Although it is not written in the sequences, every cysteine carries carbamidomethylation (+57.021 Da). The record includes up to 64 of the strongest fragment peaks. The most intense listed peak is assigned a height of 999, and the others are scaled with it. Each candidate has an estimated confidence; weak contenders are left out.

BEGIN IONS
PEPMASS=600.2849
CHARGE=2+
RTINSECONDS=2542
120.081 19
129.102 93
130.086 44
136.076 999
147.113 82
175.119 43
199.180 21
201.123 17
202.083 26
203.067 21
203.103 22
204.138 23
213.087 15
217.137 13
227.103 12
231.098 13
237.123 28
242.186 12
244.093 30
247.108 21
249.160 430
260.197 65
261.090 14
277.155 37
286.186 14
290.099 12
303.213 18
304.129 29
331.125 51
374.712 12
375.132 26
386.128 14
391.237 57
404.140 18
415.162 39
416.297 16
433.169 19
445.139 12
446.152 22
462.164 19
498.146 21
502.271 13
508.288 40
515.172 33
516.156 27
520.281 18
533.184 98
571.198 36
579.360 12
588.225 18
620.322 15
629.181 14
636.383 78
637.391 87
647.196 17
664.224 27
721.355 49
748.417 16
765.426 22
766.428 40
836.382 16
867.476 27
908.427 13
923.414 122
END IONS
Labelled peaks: y1+ +K (147.113) | y2+ +L (260.197) | y3+ +M (391.237) | y4+ +E (520.281) | y6+ +SN (721.355) | y7+ +D (836.382) | y8+ +S (923.414) | b2+ +YI (277.155) | y1-H2O+ (129.102) | y1-NH3+ (130.086) | y2-H2O+ (242.186) | y4-H2O+ (502.271) | a2+ (249.160) | int(IS) (201.123) | int(SN) (202.083) | int(SD) (203.067) | int(NE) (244.093) | int(EM) (261.090) | int(SDS) (290.099) | int(SNE) (331.125) | int(NEM) (375.132) | int(SDSN) (404.140) | int(DSNE) (446.152) | int(SNEM) (462.164) | immonium Y (136.076)
Putative peptide: YISDSNEMLK
Estimated probability: 99%
Modifications: none; Chemical formula: C51H82N12O19S; Share of listed intensity explained: 69%; From protein: Uncharacterized protein (TDE_2048, Q73L18); Location: 398-407; Neutral mass: 1198.555 Da

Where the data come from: The sample derives from Treponema denticola ATCC 35405. Experimental condition: strain: ATCC 35405. Digested with trypsin. The instrument in this experiment was Q Exactive.